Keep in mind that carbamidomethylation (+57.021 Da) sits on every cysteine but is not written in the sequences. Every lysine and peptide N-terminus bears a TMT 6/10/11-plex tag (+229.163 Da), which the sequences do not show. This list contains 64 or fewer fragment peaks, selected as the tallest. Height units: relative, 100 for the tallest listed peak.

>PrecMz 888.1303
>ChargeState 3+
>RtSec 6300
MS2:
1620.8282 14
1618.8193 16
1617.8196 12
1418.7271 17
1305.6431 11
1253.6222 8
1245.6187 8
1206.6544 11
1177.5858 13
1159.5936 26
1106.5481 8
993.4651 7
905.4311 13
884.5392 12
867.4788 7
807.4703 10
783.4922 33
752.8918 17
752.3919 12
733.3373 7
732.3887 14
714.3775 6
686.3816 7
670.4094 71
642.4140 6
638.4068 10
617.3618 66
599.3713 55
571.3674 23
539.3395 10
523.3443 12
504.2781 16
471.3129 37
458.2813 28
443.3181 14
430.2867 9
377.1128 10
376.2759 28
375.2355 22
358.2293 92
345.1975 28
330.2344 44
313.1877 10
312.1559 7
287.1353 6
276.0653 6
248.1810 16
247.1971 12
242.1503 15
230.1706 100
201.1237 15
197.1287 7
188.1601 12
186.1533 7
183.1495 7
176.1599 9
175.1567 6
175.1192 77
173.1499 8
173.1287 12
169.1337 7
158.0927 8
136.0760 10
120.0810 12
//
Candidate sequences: {"QLQALTCDLESLRGTNESLER": 0.99}
Modifications: only the fixed ones
Elemental formula: C107[13C]4H189N32[15N]O40S
Share of listed intensity explained: 57%
Protein match: Glial fibrillary acidic protein (Gfap, P03995)
Taxon: Mus musculus
Observed mass: 2661.369 Da
Ion assignments:
* 158.0927 = y1-NH3
* 173.1287 = int SL-CO
* 175.1192 = y1
* 201.1237 = int SL
* 230.1706 = whole tag
* 242.1503 = int LQ
* 276.0653 = int CD
* 287.1353 = y2-NH3
* 313.1877 = int LQA
* 330.2344 = a1
* 358.2293 = b1
* 377.1128 = int TCD
* 443.3181 = a2
* 471.3129 = b2
* 504.2781 = y4
* 599.3713 = b3
* 642.4140 = a4
* 670.4094 = b4
* 752.3919 = y13^2
* 752.8918 = y13^2 M+1
* 783.4922 = b5
* 884.5392 = b6
* 905.4311 = y8
* 1159.5936 = b8

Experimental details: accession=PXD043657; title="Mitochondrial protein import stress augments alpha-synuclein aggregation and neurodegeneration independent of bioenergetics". The material is from Mus musculus. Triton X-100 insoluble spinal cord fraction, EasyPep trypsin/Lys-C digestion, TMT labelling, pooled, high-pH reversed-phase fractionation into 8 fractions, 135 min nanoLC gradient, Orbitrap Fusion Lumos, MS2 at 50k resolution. Recorded for this sample: material: spinal cord, Triton X-100 insoluble fraction; extract: 0.5% Triton X-100 insoluble fraction. Enzyme: trypsin. The mass spectrometer used for acquisition was Orbitrap Fusion Lumos.